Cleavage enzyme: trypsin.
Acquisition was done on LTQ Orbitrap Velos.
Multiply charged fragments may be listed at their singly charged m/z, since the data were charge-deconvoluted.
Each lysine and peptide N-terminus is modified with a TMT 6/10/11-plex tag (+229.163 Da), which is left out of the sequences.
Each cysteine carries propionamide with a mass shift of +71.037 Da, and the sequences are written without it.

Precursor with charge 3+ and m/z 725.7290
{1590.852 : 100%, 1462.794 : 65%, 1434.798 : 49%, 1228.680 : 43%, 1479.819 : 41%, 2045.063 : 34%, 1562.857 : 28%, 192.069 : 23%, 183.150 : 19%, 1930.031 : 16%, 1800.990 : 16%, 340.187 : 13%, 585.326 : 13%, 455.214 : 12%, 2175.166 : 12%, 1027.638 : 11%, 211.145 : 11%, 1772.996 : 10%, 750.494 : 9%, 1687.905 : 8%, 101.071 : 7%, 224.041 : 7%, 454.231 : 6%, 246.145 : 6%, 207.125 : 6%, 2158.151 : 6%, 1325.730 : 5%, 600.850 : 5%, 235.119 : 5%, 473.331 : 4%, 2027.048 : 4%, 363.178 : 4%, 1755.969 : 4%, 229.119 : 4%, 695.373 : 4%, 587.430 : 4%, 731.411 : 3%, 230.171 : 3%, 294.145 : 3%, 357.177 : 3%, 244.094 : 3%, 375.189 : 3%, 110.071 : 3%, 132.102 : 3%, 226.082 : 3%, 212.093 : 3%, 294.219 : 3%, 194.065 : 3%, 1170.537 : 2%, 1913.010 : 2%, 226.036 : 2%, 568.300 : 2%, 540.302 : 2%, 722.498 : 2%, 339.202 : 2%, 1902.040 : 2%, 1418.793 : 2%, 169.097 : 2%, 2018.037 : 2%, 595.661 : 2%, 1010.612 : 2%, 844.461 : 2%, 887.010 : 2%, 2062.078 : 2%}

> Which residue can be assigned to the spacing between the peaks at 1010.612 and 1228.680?
gap=218.068; residue=tryptophan (W) with dioxidation; residue mass=218.069

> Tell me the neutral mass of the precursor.
The value is 2174.165 Da, the product of (m/z − 1.00728) and 3.

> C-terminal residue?
L/I = leucine or isoleucine.

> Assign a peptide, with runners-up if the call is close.
KYPYW(+31.99)PHQPIENL
Match confidence: good, 90%
Also possible: none

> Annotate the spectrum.
  1590.85 b8
  1462.79 b7
  1434.80 a7
  1228.68 b5
  1562.86 a8
  183.15 int(PI-CO)
  1930.03 b11
  1800.99 b10
  340.19 int(PIE)
  585.33 y5
  2175.17 p
  211.15 int(PI)
  1773.00 a10
  750.49 b2
  1687.91 b9
  101.07 imm Q
  454.23 int(PIEN)
  246.15 y2
  207.13 int(PH-CO)
  1325.73 b6
  235.12 int(PH)
  2027.05 b12-NH3
  363.18 int(PHQ)
  229.12 y2-NH3
  695.37 y6-H2O
  587.43 b1
  230.17 intact tag
  357.18 y3-H2O
  244.09 int(EN)
  375.19 y3
  110.07 imm H
  132.10 y1
  226.08 int(EN-H2O)
  294.22 b1++
  1913.01 b11-NH3
  568.30 y5-NH3
  722.50 a2
  339.20 int(QPI)
  1902.04 a11
  1010.61 b4
  844.46 b9++

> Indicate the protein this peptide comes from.
ATP synthase peripheral stalk subunit d, mitochondrial (Atp5pd, Q9DCX2), residues 149 to 161.